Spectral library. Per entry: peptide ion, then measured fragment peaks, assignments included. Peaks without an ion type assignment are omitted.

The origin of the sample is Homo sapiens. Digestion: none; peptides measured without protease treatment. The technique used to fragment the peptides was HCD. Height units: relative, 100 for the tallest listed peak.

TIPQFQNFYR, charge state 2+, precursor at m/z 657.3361
136.075	5	immonium Y
175.119	5	y1
187.144	69	a2
198.124	10	internal PQ-CO
215.139	12	b2
226.119	44	internal PQ
338.182	5	y2
373.188	5	internal PQF
493.233	7	y7-NH3^2
541.756	25	y8-NH3^2
550.270	89	y8^2
599.290	11	y4
727.353	19	y5
874.420	94	y6
985.452	13	y7-NH3
1002.477	34	y7
1099.531	100	y8
Chance of being right: 99%

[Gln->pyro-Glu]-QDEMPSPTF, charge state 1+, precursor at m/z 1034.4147
267.134	28	y2
346.176	20	y3-H2O
356.108	52	b3
364.187	100	y3
451.222	21	y4
548.275	24	y5
Chance of being right: 99%

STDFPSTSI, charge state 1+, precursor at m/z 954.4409
120.082	13	immonium F
161.093	12	a2
189.088	31	b2
219.136	18	y2
268.129	54	internal PST-H2O
286.142	31	internal PST
302.173	10	y3-H2O
304.114	80	b3
320.185	20	y3
373.171	30	internal PSTS
407.221	7	y4
423.191	22	a4
451.186	9	b4
486.259	18	y5-H2O
504.268	100	y5
651.340	15	y6
Chance of being right: 99%

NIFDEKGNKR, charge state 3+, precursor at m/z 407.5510
120.081	59	immonium F
175.119	31	y1
200.140	100	a2
217.080	5	internal DE-CO
228.134	8	b2
233.164	17	internal IF-CO
235.107	14	internal FD-CO
245.078	6	internal DE
261.160	4	internal IF
263.103	22	internal FD
293.177	8	y5-NH3^2
301.691	15	y5^2
303.213	6	y2
357.207	40	y6-H2O^2
366.211	31	y6^2
414.725	5	y7-H2O^2
415.217	11	y7-NH3^2
417.259	9	y3
423.725	50	y7^2
457.253	7	y4-NH3
474.279	68	y4
497.260	67	y8^2
553.799	6	y9^2
602.377	26	y5
714.386	4	y6-NH3
731.420	23	y6
828.436	5	y7-H2O
829.425	7	y7-NH3
846.441	19	y7
Chance of being right: 99%

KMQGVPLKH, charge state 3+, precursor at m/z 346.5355
110.072	27	immonium H
156.077	100	y1
183.149	26	internal PL-CO
186.087	10	internal QG
194.605	7	b3^2
211.144	16	internal PL
242.132	6	b2-H2O
242.187	12	internal LK
243.117	3	b2-NH3
247.658	25	y4^2
260.107	7	internal MQ
260.141	7	b2
266.163	7	y2-H2O
284.172	23	y2
285.157	4	internal QGV
317.128	14	internal MQG
339.240	15	internal PLK
371.178	6	b3-NH3
388.203	10	b3
397.257	13	y3
427.214	4	b4-H2O
428.196	21	b4-NH3
445.223	32	b4
494.308	24	y4
516.299	3	a5
544.289	4	b5
Chance of being right: 99%

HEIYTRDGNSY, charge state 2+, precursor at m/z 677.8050
110.071	68	immonium H
136.076	7	immonium Y
239.113	25	a2
249.097	16	b2-H2O
267.109	53	b2
362.182	19	b3-H2O
380.194	11	b3
543.754	9	b9^2
812.355	10	y7
975.415	39	y8
1086.497	5	b9
1088.500	100	y9
1199.526	8	y10-H2O
1217.542	67	y10
Chance of being right: 99%